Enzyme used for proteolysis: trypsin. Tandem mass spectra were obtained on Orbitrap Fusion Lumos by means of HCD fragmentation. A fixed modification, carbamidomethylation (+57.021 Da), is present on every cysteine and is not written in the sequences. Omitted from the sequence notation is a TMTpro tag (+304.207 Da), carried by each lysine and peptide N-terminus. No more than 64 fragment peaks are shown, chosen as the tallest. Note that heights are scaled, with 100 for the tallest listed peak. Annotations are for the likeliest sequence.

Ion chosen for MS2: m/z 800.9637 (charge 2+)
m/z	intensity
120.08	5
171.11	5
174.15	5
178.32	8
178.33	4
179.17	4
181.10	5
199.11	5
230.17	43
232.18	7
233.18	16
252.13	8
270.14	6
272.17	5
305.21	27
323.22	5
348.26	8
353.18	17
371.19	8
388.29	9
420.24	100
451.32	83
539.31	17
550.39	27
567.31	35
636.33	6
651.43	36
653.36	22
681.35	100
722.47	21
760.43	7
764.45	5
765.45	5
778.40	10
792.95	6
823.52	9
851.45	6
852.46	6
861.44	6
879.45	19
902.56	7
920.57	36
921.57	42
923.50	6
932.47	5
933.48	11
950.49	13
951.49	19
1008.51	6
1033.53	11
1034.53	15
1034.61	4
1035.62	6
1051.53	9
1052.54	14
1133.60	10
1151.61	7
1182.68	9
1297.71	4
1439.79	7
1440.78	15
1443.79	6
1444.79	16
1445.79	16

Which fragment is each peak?
681.35: b3; 420.24: b1; 451.32: y1; 921.57: y6 isotope; 920.57: y6; 651.43: y3; 567.31: b2; 305.21: whole tag; 550.39: y2; 653.36: a3; 722.47: y4; 879.45: b5; 539.31: a2; 950.49: b6; 1033.53: b7-H2O; 778.40: b4; 823.52: y5; 1051.53: b7; 371.19: internal-PTAT; 252.13: internal-PTA-H2O; 902.56: y6-H2O; 852.46: a5 isotope; 861.44: b5-H2O; 851.45: a5; 270.14: internal-PTA; 120.08: immonium F; 932.47: b6-H2O; 171.11: internal-PT-CO; 181.10: internal-PT-H2O; 199.11: internal-PT; 1034.61: y7

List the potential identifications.
  DFNPTATVK (confidence 0.99)

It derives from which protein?
Hexokinase-1 (HK1, P19367), residues 54 to 62.

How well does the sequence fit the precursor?
Theoretical m/z 800.9632; mass error +0.7 ppm.